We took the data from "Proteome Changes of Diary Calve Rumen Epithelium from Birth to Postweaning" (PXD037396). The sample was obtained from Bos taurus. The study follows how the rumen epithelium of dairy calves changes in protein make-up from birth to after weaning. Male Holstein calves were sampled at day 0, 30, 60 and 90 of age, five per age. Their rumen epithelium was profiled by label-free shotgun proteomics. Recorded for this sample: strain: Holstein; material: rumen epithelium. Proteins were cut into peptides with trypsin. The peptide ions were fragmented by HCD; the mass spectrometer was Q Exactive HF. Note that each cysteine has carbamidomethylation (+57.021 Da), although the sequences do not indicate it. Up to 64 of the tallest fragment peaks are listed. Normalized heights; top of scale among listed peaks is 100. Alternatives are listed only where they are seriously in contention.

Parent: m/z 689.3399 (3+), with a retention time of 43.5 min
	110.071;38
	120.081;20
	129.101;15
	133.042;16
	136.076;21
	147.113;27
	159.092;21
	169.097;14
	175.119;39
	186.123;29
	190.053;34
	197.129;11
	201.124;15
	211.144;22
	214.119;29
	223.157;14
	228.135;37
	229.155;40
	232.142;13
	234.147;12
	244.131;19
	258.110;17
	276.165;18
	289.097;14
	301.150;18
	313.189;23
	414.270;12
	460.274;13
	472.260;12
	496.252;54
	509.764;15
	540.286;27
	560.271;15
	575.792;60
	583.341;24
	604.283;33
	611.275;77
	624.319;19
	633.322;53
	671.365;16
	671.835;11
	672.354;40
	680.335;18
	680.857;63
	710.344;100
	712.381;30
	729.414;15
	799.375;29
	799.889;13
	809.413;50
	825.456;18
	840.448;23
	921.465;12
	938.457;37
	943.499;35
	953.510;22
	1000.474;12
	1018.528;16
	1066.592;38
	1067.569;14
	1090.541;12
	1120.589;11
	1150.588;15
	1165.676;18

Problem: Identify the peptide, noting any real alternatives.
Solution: LPTSLAEQCQEVVDTYGR (fairly confident)

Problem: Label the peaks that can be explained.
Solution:
710.344,y6+
611.275,y5+
496.252,y4+
809.413,y7+
175.119,y1+
938.457,y8+
712.381,b7+
583.341,b6+
840.448,b8+
211.144,b2+
136.076,Y immonium
133.042,C(cam) immonium
232.142,y2+
1000.474,b9+
Further peaks fit a co-eluting peptide: NVVLQTLEGHLR [z=2] - b2+ 214.119, b3+ 313.189, y7+ 825.456, y8+ 953.510, y9+ 1066.592